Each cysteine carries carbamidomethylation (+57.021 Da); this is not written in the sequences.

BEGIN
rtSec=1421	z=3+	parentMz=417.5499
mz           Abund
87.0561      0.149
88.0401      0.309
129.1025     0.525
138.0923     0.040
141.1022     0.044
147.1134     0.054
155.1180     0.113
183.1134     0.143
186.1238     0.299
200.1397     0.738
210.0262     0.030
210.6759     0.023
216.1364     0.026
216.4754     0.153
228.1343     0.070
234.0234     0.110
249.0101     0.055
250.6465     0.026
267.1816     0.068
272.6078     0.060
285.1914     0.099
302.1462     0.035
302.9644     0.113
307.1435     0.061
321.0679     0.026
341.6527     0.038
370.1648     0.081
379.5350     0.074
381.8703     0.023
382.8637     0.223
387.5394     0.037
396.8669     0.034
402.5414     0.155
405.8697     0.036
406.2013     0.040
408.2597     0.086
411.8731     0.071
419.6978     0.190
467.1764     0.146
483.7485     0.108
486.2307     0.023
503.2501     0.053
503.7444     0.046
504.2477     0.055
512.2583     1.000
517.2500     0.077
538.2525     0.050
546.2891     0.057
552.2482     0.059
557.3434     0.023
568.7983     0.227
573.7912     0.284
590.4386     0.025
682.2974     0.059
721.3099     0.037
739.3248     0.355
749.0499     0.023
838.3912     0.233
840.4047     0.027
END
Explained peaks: {"a1": 87.0561, "y1-H2O": 129.1025, "y1": 147.1134, "int(GK)": 186.1238, "a2": 200.1397, "int(SK)": 216.1364, "b2": 228.1343, "int(GKV)": 285.1914, "y2": 307.1435, "int(CC)": 321.0679, "y5++": 341.6527, "y6++": 370.1648, "y10+++": 379.5350, "precursor-NH3+++": 411.8731, "y7++": 419.6978, "y3": 467.1764, "y8++": 483.7485, "y9-H2O++": 503.2501, "y9-NH3++": 503.7444, "y9-NH3++ isotope": 504.2477, "y9++": 512.2583, "y10++": 568.7983, "y5": 682.2974, "y6-H2O": 721.3099, "y6": 739.3248, "y7": 838.3912}
Possible identities: {"NLGKVGSKCCK": "very high, 99%"}
PTMs: only the fixed ones
Molecular formula: C50H91N17O16S2
Theoretical neutral mass: 1249.6271 Da
Bonds covered: 9 of 10
From protein: Albumin (ALB, P02768)
Position in protein: 453-463
Order taken from the database: S7-K8

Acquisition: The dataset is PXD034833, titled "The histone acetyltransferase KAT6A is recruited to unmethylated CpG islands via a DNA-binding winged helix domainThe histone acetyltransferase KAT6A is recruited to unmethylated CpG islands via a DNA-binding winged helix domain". Sample source (organism): Homo sapiens. Sample conditions: strain: HEK293; material: cells; extract: FLAG immunoprecipitation. For digestion, trypsin was used. Spectra were recorded on Q Exactive HF using HCD fragmentation.